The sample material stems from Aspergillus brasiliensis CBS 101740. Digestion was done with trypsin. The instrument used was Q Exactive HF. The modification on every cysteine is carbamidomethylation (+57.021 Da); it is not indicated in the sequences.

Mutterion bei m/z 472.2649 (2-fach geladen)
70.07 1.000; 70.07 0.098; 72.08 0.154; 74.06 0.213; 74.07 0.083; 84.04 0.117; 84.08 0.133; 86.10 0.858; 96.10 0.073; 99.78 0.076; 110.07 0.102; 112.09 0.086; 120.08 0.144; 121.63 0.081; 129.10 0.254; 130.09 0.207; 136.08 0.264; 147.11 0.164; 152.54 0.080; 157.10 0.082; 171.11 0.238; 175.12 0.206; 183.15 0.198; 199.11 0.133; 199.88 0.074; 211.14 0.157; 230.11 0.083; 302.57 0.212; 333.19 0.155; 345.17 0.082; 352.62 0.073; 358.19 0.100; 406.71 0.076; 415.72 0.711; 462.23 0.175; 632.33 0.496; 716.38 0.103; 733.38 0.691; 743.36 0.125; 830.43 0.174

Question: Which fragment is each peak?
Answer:
70.07 → immonium P
74.06 → immonium T
84.04 → immonium E-H2O
86.10 → immonium L/I
112.09 → immonium R-NH3
171.11 → int. GL
175.12 → y1
183.15 → a2
199.11 → int. PT
211.14 → b2
333.19 → y3
358.19 → y7-H2O++
406.71 → y8-H2O++
415.72 → y8++
462.23 → y4
632.33 → y6
733.38 → y7
830.43 → y8

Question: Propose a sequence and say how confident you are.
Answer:
- LPTGLETGR [confident, 99%]

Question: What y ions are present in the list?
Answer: y1, y3, y4, y6, y7 and y8.